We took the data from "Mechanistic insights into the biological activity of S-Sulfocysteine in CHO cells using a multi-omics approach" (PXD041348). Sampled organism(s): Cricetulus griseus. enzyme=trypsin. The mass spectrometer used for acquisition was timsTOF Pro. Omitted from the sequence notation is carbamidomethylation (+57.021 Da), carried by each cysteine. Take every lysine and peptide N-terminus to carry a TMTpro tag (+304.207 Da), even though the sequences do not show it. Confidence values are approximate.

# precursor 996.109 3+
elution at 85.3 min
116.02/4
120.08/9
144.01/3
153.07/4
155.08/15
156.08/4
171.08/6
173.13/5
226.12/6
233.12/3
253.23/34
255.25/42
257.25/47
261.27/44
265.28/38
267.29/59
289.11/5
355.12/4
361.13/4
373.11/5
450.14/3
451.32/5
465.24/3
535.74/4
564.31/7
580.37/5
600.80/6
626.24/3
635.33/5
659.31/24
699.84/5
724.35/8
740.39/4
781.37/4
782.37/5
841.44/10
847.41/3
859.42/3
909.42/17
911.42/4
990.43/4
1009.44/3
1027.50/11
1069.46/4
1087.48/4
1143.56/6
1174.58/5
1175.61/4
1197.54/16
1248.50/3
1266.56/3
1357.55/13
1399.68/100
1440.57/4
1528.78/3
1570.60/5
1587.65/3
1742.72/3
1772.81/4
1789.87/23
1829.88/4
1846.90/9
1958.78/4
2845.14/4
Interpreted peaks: 451.32 y1 +K, 580.37 y2 +E, 740.39 y3 +C, 841.44 y4 +T, 1027.50 y6 +GE, 1174.58 y7 +F, 1399.68 y10 +PGA, 465.24 b1 +C, 564.31 b2 +V, 724.35 b3 +C, 781.37 b4 +G, 909.42 b5 +Q, 1069.46 b6 +C, 1357.55 b8 +QC, 1587.65 b10 +TE, 1772.81 y13-NH3, 1440.57 b9-H2O, 1570.60 b10-NH3, 990.43 p-NH3³⁺, 226.12 internal PGA, 120.08 F immonium
Putative peptide: CVCGQCQCTEPGAFGETCEK [99%]
Modified residues: only the fixed ones
Elemental formula: C108[13C]14H194N30[15N]4O42S5
Monoisotopic mass: 2985.3045 Da
Matched intensity: 32%
Bond coverage: 14 of 19
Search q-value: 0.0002